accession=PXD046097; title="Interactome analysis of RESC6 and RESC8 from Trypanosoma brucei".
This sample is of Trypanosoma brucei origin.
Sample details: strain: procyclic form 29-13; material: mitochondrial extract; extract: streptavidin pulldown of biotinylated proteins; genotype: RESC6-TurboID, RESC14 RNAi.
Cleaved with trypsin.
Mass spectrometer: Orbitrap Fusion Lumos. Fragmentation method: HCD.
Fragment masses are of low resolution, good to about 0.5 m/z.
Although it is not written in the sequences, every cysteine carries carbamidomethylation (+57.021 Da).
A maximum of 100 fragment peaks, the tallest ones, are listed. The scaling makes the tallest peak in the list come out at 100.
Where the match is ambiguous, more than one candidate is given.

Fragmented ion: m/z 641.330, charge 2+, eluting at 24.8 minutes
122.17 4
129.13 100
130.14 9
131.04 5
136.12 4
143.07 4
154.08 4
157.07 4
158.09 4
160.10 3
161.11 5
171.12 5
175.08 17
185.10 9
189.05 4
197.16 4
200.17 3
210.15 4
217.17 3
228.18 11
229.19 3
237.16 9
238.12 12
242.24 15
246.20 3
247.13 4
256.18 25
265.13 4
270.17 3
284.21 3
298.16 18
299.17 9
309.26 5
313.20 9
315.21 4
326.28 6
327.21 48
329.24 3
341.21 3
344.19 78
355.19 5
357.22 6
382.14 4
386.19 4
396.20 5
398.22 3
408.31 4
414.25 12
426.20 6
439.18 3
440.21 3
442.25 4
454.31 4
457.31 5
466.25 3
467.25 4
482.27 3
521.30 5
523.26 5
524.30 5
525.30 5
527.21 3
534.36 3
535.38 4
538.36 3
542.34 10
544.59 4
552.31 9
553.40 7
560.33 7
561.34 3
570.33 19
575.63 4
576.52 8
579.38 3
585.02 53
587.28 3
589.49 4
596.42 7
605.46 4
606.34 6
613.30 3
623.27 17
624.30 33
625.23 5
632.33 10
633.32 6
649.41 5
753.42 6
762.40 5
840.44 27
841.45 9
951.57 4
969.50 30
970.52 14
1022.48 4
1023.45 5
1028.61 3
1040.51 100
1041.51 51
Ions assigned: 175.08 -> y1 +R, 523.26 -> y4 +SNF, 624.30 -> y5 +T, 753.42 -> y6 +E, 840.44 -> y7 +S, 969.50 -> y8 +E, 1040.51 -> y9 +A, 585.02 -> y10++ +K, 242.24 -> b2 +IK, 313.20 -> b3 +A, 442.25 -> b4 +E, 158.09 -> y1-NH3, 606.34 -> y5-H2O, 1022.48 -> y9-H2O, 1023.45 -> y9-NH3, 414.25 -> a4, 632.33 -> precursor-H2O++, 625.23 -> y5 M+1, 841.45 -> y7 M+1, 970.52 -> y8 M+1, 1041.51 -> y9 M+1
Proposed sequence: IKAESETSNFR [confident, 99%]
Mods: none; Chemical formula: C54H88N16O20; Calculated monoisotopic mass: 1280.6361 Da; Bond coverage: 8 of 10; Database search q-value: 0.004; Taxon: Trypanosoma brucei; Measured neutral mass: 1280.645 Da; Order not shown by the fragments: S8-F10